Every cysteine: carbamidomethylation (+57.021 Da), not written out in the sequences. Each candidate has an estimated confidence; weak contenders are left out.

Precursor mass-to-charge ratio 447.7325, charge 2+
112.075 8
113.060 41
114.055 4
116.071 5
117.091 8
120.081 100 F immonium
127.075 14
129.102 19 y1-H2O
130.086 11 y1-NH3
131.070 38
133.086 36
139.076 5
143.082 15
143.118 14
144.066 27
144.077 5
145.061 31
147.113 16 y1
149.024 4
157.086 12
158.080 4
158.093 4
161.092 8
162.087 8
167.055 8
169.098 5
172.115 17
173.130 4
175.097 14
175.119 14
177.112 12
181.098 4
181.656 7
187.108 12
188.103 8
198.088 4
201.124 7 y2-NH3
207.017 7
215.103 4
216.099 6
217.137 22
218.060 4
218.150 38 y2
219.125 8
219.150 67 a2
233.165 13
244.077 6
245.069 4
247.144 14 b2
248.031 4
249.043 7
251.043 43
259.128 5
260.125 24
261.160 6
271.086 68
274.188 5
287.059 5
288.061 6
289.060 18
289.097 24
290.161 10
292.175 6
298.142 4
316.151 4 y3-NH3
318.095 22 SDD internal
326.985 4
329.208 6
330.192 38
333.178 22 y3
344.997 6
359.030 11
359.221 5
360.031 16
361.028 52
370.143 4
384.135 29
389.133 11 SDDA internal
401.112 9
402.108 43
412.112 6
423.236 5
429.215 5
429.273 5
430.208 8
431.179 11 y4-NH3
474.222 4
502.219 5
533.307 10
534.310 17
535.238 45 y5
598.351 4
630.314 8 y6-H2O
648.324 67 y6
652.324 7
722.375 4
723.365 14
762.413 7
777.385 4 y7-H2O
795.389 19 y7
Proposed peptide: VFLSDDAK (99%)
PTMs: none | Mass error: +1.1 ppm | Cleavages seen: 6 of 7 | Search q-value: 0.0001 | Protein match: Enoyl-CoA hydratase EchA19 (echA19, O53561) | Residues: 242-249 | Order not shown by the fragments: S4-D5

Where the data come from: Derived from Mycobacterium tuberculosis H37Rv. Peptides were produced with trypsin as the protease. The mass spectrometer was Orbitrap Eclipse.